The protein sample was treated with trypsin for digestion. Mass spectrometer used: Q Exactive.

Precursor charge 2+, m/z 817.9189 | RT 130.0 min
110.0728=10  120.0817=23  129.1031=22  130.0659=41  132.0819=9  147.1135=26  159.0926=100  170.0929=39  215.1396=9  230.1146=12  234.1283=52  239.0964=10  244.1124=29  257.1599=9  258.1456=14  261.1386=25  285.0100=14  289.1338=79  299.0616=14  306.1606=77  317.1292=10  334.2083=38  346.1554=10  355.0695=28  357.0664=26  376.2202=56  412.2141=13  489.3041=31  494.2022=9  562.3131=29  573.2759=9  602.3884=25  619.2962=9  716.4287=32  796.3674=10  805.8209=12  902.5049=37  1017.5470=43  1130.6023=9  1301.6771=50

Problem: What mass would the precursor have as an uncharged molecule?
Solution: A neutral mass of 1633.823 Da follows from (m/z − 1.00728) × 2.

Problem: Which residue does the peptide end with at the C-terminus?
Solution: The residue is lysine (K).

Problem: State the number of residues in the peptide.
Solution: Its length is 13 residues.

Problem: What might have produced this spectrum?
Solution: WFGNLDWNLLTQK
Reliability: 99%
Competing matches: n/a

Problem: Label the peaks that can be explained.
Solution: {"147.1135": "y1 +K", "376.2202": "y3 +TQ", "489.3041": "y4 +L", "602.3884": "y5 +L", "716.4287": "y6 +N", "902.5049": "y7 +W", "1017.5470": "y8 +D", "1130.6023": "y9 +L", "1301.6771": "y11 +GN", "129.1031": "y1-18", "257.1599": "y2-18", "258.1456": "y2-17", "306.1606": "a2", "215.1396": "int(LT)", "230.1146": "int(TQ)", "120.0817": "immonium F", "159.0926": "immonium W"}

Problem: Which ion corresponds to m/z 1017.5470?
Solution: Assignment for m/z 1017.5470: y8, i.e. the last 8 residues (DWNLLTQK), charge 1+.

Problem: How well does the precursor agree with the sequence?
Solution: The error is -1.2 ppm, given a calculated m/z of 817.9199.

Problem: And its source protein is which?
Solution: Chromosome undetermined scaffold_78, whole genome shotgun sequence (PKAc2-1, Q3SDY0), residues 269 to 281; number of other genes with the same peptide: 4.

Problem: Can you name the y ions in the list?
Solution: y1, y3, y4, y5, y6, y7, y8, y9 and y11.